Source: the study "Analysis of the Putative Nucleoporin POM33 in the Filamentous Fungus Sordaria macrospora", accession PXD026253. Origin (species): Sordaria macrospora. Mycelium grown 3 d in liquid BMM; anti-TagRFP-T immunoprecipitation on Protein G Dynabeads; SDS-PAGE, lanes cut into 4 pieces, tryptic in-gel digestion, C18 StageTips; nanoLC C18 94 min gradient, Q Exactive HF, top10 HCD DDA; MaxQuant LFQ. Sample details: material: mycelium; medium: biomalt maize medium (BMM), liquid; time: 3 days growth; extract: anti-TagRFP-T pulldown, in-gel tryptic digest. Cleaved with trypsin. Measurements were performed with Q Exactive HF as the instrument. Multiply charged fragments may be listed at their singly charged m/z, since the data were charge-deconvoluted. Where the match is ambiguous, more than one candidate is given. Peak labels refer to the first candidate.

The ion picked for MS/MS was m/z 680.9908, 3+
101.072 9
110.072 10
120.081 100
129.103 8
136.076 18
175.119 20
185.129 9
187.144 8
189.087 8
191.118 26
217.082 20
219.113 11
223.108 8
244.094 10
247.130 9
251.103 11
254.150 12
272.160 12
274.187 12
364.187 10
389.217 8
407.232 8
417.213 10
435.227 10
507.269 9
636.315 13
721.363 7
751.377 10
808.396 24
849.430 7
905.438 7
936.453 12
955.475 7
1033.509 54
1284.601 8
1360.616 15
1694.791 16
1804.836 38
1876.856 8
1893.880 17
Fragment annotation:
175.119,y1 +R
274.187,y2 +V
721.363,y5 +NFE(cam)
808.396,y6 +S
955.475,y7 +F
1284.601,y10 +QNS
1694.791,y14
1893.880,y16 +AQ
219.113,b2 +FA
1804.836,y15-H2O
1876.856,y16-NH3
191.118,a2
101.072,Imm-Q
110.072,Imm-H
120.081,Imm-F
Possible sequences:
* FAQSSHVQNSFSNFE(cam)VR (prob. 70%)
* none of these (prob. 30%)
Measured neutral mass: 2039.951 Da